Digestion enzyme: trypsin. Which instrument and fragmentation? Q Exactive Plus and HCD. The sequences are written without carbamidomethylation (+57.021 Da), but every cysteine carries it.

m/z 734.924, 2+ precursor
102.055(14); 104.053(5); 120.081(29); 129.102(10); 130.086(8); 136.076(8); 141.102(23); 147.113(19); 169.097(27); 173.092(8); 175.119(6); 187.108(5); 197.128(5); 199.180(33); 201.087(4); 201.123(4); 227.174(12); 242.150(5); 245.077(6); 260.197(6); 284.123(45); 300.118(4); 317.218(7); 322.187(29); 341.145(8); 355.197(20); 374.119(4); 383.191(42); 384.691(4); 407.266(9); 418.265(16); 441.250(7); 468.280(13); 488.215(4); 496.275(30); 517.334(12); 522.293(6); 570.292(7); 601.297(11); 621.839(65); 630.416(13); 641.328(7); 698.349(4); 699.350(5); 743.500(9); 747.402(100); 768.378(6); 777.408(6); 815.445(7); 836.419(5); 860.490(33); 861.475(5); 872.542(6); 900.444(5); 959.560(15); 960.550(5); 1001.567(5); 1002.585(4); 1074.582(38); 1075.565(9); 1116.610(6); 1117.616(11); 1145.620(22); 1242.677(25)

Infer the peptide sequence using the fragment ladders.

A precursor at m/z 734.924 with charge 2+ means a neutral mass of 1467.833 Da.

Reading from the C-terminal end, the y series starts at water plus a proton (19.018):
y1 147.113: +128.095 = K
y2 260.197: +113.084 = L/I
y3 407.266: +147.069 = F
y4 522.293: +115.027 = D
y6 747.402: +225.109 = perhaps P + Q (order unknown)
y7 860.490: +113.088 = L/I
y8 959.560: +99.070 = V
y9 1074.582: +115.022 = D
y10 1145.620: +71.038 = A
y11 1242.677: +97.057 = P
From: last y ion; to: whole peptide (MH+); difference: 226.16 = a gap consistent with L/I + L/I

Sequence with mass gaps: <gap 226.16>PADVL<gap 225.109>DFLK. Mass does not tell L from I, so L stands for either.

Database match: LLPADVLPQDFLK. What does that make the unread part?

LL accounts for the 226.16 gap (calc. 226.168).
PQ accounts for the 225.109 gap (calc. 225.111).
Peptide mass: 1467.834 Da (calculated).

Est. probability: 99%
Identified fragments: 120.081 (immonium F), 129.102 (y1-H2O), 130.086 (y1-NH3), 141.102 (int PA-CO), 147.113 (y1), 169.097 (int PA), 199.180 (a2), 227.174 (b2), 260.197 (y2), 284.123 (int PAD), 341.145 (int PQD), 383.191 (int PADV), 407.266 (y3), 488.215 (int PQDF), 496.275 (int PADVL), 522.293 (y4), 601.297 (int PQDFL), 621.839 (y11++), 747.402 (y6), 860.490 (y7), 959.560 (y8), 1074.582 (y9), 1145.620 (y10), 1242.677 (y11)